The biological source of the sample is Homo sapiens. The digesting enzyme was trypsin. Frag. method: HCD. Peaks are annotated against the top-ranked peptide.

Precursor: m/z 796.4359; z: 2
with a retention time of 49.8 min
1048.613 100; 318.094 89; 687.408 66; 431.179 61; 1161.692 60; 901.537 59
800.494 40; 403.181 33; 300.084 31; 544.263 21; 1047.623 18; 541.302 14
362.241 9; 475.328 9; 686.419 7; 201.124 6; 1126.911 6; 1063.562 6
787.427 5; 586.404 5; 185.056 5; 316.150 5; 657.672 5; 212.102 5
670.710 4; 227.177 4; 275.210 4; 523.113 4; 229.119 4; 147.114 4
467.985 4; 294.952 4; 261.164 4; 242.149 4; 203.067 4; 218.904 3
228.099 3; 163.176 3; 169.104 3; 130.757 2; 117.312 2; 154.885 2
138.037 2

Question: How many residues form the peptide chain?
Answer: 14 residues.

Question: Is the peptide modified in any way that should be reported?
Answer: Yes, record deamidation on N10.

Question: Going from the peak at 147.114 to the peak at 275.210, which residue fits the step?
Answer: The gap equals 128.096 and corresponds to lysine (K), which has a residue mass of 128.095.

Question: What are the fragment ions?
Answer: 147.11 -> y1 | 275.21 -> y2 | 362.24 -> y3 | 475.33 -> y4 | 687.41 -> y6 | 800.49 -> y7 | 901.54 -> y8 | 1048.61 -> y9 | 1161.69 -> y10 | 203.07 -> b2 | 318.09 -> b3 | 431.18 -> b4 | 544.26 -> b5 | 185.06 -> b2-H2O | 300.08 -> b3-H2O | 403.18 -> a4 | 787.43 -> precursor-H2O(2+) | 201.12 -> internal-LS | 227.18 -> internal-IL | 229.12 -> internal-DI | 316.15 -> internal-SDI | 541.30 -> internal-PN[+0.9840]LSK

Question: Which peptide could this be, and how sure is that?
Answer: DSDILFTLPN[+0.9840]LSKK
Probability: 99%

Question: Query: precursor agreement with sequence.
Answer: Calculation gives m/z 796.4325, hence an error of +4.2 ppm.

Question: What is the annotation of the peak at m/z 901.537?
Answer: For m/z 901.537, the assignment is y8: the last 8 residues (TLPNLSKK), charge 1+.